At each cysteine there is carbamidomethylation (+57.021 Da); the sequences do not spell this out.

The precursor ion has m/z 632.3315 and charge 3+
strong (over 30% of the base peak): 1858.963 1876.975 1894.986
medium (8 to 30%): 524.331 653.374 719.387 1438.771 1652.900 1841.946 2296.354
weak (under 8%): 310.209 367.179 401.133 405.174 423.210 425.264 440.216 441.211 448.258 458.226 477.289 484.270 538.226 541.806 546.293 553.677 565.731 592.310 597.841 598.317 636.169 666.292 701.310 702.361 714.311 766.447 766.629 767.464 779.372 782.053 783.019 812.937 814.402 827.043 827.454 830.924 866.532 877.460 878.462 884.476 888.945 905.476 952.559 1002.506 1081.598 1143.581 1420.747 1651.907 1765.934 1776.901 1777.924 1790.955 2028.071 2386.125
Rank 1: ENK(+86.04)DQLESVLEVLHR [fairly high]
Error: -3.7 ppm
Bond coverage: 10 of 14
Protein: Pleckstrin homology domain-containing family A member 7 (Plekha7, Q3UIL6)
Species: Mus musculus
Measured neutral mass: 1893.973 Da
Residues the ladder does not order: D4-Q5, S8-V9, L13-R15
What each peak is:
y3	425.264
y4	524.331
y5	653.374
y6	766.447
y8	952.559
y9	1081.598
y10²⁺	597.841
y12²⁺	719.387
y13	1651.907
y14	1765.934
b3	458.226
b5	701.310
b6	814.402
y12-NH3	1420.747
b3-H2O	440.216
parent	1894.986
y13 M+1	1652.900

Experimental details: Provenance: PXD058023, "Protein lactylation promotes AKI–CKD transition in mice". The origin of the sample is Mus musculus. Enzymatic digestion was performed using trypsin. For these measurements the instrument was timsTOF Pro. Processing: isotope clusters collapsed and converted to charge 1; other peaks left as measured.